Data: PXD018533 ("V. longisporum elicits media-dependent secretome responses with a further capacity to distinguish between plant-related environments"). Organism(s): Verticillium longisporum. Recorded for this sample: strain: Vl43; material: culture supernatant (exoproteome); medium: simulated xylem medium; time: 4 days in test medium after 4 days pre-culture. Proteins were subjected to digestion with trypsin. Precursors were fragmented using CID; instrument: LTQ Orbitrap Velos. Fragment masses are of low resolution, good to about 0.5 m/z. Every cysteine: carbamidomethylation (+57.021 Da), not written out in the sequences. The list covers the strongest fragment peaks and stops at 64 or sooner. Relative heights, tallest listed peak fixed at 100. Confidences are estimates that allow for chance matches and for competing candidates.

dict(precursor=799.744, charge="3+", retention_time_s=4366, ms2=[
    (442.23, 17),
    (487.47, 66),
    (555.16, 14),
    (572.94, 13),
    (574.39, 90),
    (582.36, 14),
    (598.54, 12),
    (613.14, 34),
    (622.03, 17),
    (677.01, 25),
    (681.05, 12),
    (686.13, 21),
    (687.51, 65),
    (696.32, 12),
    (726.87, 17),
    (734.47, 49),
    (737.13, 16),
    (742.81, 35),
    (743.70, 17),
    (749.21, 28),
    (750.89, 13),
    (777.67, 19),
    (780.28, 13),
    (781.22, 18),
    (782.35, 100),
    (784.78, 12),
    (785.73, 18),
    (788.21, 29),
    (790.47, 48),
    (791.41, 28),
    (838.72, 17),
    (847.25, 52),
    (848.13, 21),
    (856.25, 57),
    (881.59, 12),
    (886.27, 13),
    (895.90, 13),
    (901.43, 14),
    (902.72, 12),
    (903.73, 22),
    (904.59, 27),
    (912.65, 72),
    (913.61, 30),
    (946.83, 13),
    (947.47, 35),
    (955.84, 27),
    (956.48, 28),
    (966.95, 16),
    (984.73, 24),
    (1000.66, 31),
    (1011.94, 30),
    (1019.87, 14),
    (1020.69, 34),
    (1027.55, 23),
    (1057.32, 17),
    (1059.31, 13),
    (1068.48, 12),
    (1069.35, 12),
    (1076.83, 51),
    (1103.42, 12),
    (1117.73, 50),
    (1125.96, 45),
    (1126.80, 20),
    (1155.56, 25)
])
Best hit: GGHNTDGFDVGNAQNILISGAIVK (confidence 99%)
Calculated monoisotopic mass: 2396.2084 Da
Matched intensity: 39%
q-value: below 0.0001
Residues the ladder does not order: G1-D6, G7-D9, N12-A13, A21-I22
Peak annotations: y5 at 487.47 | y6 at 574.39 | b6 at 582.36 | b13++ at 622.03 | b14-H2O++ at 677.01 | b14++ at 686.13 | y7 at 687.51 | b15++ at 742.81 | y15++ at 749.21 | b17++ at 856.25 | b9 at 901.43 | b18++ at 912.65 | b20++ at 984.73 | b10 at 1000.66 | y10 at 1027.55 | b11 at 1057.32 | b22++ at 1076.83 | b23++ at 1125.96